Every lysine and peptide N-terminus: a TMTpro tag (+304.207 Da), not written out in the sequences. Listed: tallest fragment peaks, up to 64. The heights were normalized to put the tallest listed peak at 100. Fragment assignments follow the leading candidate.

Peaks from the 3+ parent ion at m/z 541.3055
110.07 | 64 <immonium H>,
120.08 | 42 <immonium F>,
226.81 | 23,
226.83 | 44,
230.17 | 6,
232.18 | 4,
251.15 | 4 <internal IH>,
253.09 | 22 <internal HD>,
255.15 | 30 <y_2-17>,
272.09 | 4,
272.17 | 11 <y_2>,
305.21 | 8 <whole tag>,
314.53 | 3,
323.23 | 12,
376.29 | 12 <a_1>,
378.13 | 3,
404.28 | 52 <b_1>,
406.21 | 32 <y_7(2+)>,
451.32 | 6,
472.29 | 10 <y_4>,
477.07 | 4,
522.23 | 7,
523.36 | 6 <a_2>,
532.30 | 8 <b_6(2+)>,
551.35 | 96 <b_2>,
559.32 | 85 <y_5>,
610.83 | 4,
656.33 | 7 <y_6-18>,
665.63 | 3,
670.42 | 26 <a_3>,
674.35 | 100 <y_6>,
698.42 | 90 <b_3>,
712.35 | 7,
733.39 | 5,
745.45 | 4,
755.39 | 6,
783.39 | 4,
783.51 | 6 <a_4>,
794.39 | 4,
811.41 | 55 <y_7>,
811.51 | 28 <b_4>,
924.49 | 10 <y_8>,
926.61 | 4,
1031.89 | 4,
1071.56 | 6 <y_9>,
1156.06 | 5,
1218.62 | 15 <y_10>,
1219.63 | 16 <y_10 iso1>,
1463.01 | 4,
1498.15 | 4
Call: VFFIHDSSLPR
How sure: 99%
Mods: only the fixed ones
Mass error: -0.1 ppm
Explained intensity: 83%
Bond coverage: 8 of 10
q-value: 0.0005
Source protein: Peptidase, M16 family (Bd1078, Q6MNZ4)
Protein positions: 60-70

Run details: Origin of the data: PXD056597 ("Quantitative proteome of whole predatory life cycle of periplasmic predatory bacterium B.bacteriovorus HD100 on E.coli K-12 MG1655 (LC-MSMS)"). The biological material was derived from Bdellovibrio bacteriovorus HD100. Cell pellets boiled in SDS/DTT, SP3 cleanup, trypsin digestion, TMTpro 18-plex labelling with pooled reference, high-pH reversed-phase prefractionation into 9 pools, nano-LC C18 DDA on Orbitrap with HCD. Recorded for this sample: strain: HD100 and K-12 MG1655; material: cell pellet; genotype: wild type; medium: Ca/HEPES buffer. Cleavage enzyme: trypsin. Spectra from Orbitrap Fusion Lumos.